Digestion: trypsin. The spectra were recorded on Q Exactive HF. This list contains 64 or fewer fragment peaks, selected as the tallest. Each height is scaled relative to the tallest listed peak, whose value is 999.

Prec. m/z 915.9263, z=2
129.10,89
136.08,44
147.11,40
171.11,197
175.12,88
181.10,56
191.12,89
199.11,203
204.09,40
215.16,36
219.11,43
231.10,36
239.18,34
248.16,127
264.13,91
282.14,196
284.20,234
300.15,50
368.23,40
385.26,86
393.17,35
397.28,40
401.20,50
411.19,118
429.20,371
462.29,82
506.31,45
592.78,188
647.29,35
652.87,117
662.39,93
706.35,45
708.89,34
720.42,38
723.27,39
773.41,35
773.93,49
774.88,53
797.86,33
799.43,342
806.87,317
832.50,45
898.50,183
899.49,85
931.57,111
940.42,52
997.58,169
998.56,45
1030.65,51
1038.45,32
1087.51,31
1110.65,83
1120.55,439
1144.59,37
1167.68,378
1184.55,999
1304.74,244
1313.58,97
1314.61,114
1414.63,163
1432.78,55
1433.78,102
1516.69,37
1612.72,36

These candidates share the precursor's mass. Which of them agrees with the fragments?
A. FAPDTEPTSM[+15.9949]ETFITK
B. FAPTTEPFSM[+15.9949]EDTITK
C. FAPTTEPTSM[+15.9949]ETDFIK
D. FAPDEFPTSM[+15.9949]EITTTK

Choice B, FAPTTEPFSM[+15.9949]EDTITK. Matched b and y ions: 5 for A, 14 for B, 10 for C and 5 for D.

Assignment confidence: 99%
Annotated peaks: 129.10 y1-H2O, 147.11 y1, 191.12 a2, 219.11 b2, 248.16 y2, 282.14 internal PTT-H2O, 300.15 internal PTT, 429.20 internal PTTE, 462.29 y4, 592.78 y10 2+, 647.29 b6, 706.35 y6, 774.88 y14-CH4SO 2+, 797.86 y14-H2O 2+, 806.87 y14 2+, 940.42 y8, 1087.51 y9, 1120.55 y10-CH4SO, 1184.55 y10, 1313.58 y11, 1414.63 y12, 1612.72 y14
Probably co-isolated: VAIIQHGLVVPTSEPIR/2 at m/z 915.04, with 171.11 b2, 175.12 y1, 284.20 b3, 385.26 y3, 397.28 b4, 662.39 b6, 799.43 y7, 832.50 b8, 898.50 y8, 931.57 b9, 1110.65 y10, 1432.78 y13